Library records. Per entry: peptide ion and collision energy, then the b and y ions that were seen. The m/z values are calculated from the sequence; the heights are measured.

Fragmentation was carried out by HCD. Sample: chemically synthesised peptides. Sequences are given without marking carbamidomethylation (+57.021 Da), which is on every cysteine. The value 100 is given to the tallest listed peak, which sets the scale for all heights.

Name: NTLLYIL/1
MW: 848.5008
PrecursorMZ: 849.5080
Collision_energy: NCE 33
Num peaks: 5
216.098 57 b2
245.186 7 y2
329.182 100 b3
442.266 72 b4
605.329 27 b5

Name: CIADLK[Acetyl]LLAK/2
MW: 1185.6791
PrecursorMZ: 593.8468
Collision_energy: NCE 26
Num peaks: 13
147.113 9 y1
218.150 8 y2
274.122 33 b2
331.234 4 y3
345.159 8 b3
444.318 6 y4
460.186 6 b4
573.270 2 b5
614.424 9 y5
727.508 9 y6
842.535 20 y7
913.572 100 y8
1026.656 2 y9

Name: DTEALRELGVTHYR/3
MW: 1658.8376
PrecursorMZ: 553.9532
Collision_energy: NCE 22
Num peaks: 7
217.082 50 b2
288.648 25 y4++
576.289 50 y4
622.349 50 y10++
657.867 75 y11++
722.389 100 y12++
732.379 25 y6

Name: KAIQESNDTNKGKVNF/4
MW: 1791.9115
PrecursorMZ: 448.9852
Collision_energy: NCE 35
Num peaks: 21
166.086 100 y1
200.139 38 b2
221.145 7 b4++
280.129 41 y2
285.666 3 b5++
313.223 93 b3
346.708 3 y6++
379.198 3 y3
403.730 10 y7++
441.282 28 b4
454.253 21 y8++
511.767 34 y9++
555.613 3 y15+++
564.314 38 y5
568.788 38 y10++
570.325 14 b5
612.304 48 y11++
676.826 10 y12++
692.409 10 y6
806.452 7 y7
907.500 7 y8